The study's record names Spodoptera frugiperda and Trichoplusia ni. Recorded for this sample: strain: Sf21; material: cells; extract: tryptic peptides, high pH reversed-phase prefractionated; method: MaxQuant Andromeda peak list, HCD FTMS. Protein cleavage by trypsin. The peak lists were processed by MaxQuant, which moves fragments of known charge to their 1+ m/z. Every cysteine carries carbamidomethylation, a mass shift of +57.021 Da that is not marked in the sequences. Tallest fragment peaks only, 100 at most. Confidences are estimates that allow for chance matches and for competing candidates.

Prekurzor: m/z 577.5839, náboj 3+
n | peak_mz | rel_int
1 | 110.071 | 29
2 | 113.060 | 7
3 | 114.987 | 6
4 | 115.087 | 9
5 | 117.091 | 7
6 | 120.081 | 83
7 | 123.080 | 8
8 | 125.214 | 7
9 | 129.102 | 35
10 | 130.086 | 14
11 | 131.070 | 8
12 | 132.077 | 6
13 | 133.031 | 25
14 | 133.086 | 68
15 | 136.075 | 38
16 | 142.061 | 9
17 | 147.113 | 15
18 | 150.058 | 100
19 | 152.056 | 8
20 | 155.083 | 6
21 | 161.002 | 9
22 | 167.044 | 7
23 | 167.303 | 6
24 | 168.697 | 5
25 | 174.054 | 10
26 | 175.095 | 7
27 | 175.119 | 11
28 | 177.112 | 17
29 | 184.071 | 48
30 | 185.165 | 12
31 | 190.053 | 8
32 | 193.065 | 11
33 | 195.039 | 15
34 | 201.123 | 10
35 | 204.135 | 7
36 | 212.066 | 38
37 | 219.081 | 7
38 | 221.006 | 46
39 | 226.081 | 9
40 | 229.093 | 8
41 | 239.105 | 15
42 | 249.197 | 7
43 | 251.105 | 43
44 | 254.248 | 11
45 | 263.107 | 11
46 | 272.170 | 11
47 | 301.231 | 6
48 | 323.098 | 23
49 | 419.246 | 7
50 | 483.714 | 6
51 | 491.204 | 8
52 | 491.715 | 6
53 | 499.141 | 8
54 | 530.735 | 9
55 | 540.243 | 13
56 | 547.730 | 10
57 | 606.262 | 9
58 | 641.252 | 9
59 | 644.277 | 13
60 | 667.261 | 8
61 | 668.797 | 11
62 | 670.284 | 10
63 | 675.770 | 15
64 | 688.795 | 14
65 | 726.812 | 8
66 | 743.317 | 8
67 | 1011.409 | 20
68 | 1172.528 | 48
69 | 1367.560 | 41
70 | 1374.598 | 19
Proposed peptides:
1. NNQSDIVNAIMELTM with a calcium ion in place of two protons (+37.947 Da) (unlocalised) [40%]
Precursor neutral mass: 1729.730 Da
Ions assigned:
  150.06 y1
  212.07 b2-NH3
  229.09 b2
  251.11 y2
  1172.53 y10
  1367.56 b12
  1374.60 y12